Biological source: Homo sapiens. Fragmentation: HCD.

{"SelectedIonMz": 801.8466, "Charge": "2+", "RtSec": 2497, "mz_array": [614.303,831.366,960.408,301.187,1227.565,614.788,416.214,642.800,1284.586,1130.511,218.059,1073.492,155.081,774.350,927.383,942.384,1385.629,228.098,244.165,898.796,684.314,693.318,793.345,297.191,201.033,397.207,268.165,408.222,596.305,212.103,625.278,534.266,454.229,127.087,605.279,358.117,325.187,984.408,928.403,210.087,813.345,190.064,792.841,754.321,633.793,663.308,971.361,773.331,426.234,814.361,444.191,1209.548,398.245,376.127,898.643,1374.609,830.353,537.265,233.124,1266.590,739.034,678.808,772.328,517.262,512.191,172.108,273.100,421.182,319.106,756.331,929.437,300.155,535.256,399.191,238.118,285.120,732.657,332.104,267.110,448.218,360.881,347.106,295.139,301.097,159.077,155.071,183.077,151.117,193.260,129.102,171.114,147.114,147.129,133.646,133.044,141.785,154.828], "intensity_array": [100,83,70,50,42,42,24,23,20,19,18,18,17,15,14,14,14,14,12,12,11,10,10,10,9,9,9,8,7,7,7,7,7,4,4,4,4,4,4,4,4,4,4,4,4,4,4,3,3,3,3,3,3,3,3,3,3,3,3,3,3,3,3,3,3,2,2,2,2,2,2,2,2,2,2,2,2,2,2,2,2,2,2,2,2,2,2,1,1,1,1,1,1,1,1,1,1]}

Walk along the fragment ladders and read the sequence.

In neutral form, the 2+ precursor at m/z 801.8466 has a mass of 1601.679 Da.

The y series goes from the C-terminus, and its starting value is water plus a proton (19.018):
y1 147.114: +128.096 = K
y2 244.165: +97.051 = P
y3 301.187: +57.022 = G
y4 416.214: +115.027 = possibly D
y5 517.262: +101.048 = T
y7 774.350: +257.088 = maybe C(+57.02) + P, or E + Q; order not shown
y8 831.366: +57.016 = G
y9 960.408: +129.042 = E
y10 1073.492: +113.084 = L/I
y11 1130.511: +57.019 = G
y12 1227.565: +97.054 = P
y13 1284.586: +57.021 = G
y14 1385.629: +101.043 = T
MH+ minus the last y ion: 217.06 = maybe C(+57.02) + G; order not shown

b series from the N-terminal end, starting value H+ (1.007):
b2 218.059: +217.052 = maybe C(+57.02) + G; order not shown
b3 319.106: +101.047 = T
b4 376.127: +57.021 = G
b(n) 772.328: +396.201 = a gap (residues unknown)

The steps fix [217.052 Da]TGPGLEG[257.088 Da]T[115.027 Da]GPK, where a mass stands for residues that they leave open. L stands for leucine or isoleucine, which have the same mass.

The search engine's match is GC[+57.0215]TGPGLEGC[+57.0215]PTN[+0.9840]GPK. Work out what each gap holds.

217.052: GC[+57.0215], 217.052 by calculation
257.088: C[+57.0215]P, 257.083 by calculation
115.027: N[+0.9840], 115.027 by calculation
Peptide mass: 1601.681 Da (calculated).

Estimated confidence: firm
Marked peaks:
127.09: int GP-CO
129.10: y1-H2O
133.04: immonium C(cam)
147.11: y1
155.08: int GP
159.08: int TG
171.11: int GL
190.06: a2
212.10: int GPG
218.06: b2
244.17: y2
268.17: int PGL
300.16: int GLE
301.10: b3-H2O
301.19: y3
319.11: b3
325.19: int GPGL
358.12: b4-H2O
376.13: b4
397.21: int PGLE
399.19: y4-NH3
416.21: y4
454.23: int PGLEG
512.19: b6-H2O
517.26: y5
596.31: y6-H2O
605.28: y12-H2O++
625.28: b7-H2O
633.79: y13-H2O++
642.80: y13++
684.31: y14-H2O++
693.32: y14++
754.32: b8-H2O
756.33: y7-H2O
772.33: b8
773.33: y15++
774.35: y7
792.84: precursor-H2O++
813.35: y8-H2O
831.37: y8
960.41: y9
971.36: b10-H2O
1073.49: y10
1130.51: y11
1209.55: y12-H2O
1227.57: y12
1266.59: y13-H2O
1284.59: y13
1385.63: y14